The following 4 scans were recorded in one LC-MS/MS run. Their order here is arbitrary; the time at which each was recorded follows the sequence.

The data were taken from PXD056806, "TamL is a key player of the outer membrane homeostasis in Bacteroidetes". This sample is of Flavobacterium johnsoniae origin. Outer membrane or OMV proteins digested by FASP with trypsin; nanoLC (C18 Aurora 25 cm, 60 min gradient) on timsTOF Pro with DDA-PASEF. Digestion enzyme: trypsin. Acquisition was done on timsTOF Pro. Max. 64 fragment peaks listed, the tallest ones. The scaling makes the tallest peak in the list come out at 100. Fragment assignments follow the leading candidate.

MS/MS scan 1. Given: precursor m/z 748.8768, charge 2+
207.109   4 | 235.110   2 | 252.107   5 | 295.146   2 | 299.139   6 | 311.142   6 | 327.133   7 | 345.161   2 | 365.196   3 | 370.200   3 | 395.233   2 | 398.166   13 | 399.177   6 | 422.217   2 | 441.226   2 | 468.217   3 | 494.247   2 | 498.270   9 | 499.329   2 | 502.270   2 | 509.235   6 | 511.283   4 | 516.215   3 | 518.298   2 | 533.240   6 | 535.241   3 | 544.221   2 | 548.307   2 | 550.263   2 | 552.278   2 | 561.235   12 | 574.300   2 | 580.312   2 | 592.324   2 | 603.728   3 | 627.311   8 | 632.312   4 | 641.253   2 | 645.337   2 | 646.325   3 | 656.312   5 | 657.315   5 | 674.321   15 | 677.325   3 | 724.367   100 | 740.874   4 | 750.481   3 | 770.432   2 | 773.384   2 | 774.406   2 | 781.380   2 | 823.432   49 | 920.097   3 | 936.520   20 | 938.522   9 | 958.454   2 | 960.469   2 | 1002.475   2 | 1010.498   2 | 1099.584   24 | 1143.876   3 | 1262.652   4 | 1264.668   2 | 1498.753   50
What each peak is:
* 724.367 = y6
* 823.432 = y7
* 1099.584 = y9
* 936.520 = y8
* 674.321 = b5
* 398.166 = b3
* 561.235 = b4
* 498.270 = y4
* 627.311 = y5
* 327.133 = YY internal
* 533.240 = a4
* 311.142 = FY internal
* 299.139 = YY-CO internal
* 656.312 = b5-H2O
* 207.109 = a2
* 1262.652 = y10
* 646.325 = a5
* 235.110 = b2
* 773.384 = b6
* 295.146 = FF internal
First choice: SFYYLVPEGFFK (0.99)
RT: 79.4 min

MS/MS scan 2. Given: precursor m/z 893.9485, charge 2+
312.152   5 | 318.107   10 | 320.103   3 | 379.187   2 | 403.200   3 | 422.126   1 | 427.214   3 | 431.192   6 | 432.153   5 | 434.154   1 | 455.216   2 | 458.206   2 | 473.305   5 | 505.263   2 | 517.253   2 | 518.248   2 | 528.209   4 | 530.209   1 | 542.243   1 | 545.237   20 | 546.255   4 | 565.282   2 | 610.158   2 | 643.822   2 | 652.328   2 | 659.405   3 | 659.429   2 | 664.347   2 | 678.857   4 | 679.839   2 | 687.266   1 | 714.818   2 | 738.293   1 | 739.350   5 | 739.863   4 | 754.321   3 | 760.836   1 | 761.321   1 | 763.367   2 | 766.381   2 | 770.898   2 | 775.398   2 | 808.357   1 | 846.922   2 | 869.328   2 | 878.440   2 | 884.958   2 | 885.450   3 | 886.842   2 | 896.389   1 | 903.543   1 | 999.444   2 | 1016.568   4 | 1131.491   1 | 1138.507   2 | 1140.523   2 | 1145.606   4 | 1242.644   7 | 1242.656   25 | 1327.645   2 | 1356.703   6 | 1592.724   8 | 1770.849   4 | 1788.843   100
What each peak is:
* 1242.656 = y11
* 545.237 = b5
* 318.107 = b3
* 1356.703 = y12
* 431.192 = b4
* 473.305 = y4
* 1016.568 = y9
* 1145.606 = y10
* 528.209 = b5-NH3
* 678.857 = y12++
* 754.321 = b7-NH3
* 885.450 = precursor-NH3++
* 659.405 = y6
* 403.200 = a4
* 999.444 = b9
* 455.216 = PEDI internal
* 869.328 = b8-NH3
* 884.958 = precursor-H2O++
First choice: AMDINPEDIESVNVLK (0.99)
RT: 76.4 min

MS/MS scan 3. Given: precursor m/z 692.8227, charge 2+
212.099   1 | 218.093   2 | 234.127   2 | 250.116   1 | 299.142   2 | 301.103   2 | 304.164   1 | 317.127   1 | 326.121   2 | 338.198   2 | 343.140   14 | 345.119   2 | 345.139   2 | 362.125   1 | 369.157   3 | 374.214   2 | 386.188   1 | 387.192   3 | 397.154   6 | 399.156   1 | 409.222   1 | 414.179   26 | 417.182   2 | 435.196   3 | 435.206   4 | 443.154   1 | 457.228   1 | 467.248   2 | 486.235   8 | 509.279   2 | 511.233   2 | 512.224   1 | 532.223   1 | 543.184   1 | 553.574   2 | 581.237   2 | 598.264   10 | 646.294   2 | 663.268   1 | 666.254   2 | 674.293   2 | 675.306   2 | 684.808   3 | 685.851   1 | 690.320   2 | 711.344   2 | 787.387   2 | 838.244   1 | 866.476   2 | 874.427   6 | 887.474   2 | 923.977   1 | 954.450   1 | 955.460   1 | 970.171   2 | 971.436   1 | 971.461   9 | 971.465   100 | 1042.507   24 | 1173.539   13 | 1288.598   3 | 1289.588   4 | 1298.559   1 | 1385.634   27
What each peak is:
* 971.465 = y7
* 414.179 = b4
* 1042.507 = y8
* 343.140 = b3
* 1173.539 = y9
* 598.264 = y4
* 486.235 = y7++
* 874.427 = y6
* 397.154 = b4-NH3
* 435.206 = y3
* 787.387 = b7
* 511.233 = b5
* 581.237 = y4-NH3
* 711.344 = y5
* 674.293 = b6
* 326.121 = b3-NH3
* 212.099 = b2
* 317.127 = NMA internal
* 954.450 = y7-NH3
* 955.460 = y7-NH3 isotope
* 304.164 = y2
* 386.188 = a4
First choice: PNMAPYIYMER (0.99)
RT: 73.0 min

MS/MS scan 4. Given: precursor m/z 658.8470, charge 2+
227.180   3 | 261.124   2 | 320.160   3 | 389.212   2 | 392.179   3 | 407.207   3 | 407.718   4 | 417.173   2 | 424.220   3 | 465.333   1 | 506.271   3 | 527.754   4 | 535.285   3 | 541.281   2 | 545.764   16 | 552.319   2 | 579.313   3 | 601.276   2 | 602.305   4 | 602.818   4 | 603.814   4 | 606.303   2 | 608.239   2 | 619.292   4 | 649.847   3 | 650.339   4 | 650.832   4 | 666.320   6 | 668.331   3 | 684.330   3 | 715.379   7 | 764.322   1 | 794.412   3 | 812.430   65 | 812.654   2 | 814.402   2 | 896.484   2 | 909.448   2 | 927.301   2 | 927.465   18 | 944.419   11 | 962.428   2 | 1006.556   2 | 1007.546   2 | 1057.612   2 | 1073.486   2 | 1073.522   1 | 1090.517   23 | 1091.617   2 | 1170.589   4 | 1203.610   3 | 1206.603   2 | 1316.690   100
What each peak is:
* 1316.690 = precursor
* 812.430 = y6
* 1090.517 = y8
* 927.465 = y7
* 545.764 = y8++
* 715.379 = y5
* 1170.589 = b9
* 650.339 = precursor-NH3++
* 602.305 = y9++
* 649.847 = precursor-H2O++
* 1203.610 = y9
* 535.285 = y4-NH3
* 227.180 = b2
* 424.220 = y3
* 909.448 = y7-H2O
* 1073.486 = y8-NH3
* 552.319 = y4
* 261.124 = PY internal
First choice: LIYDPYKNYK (0.99)
RT: 37.0 min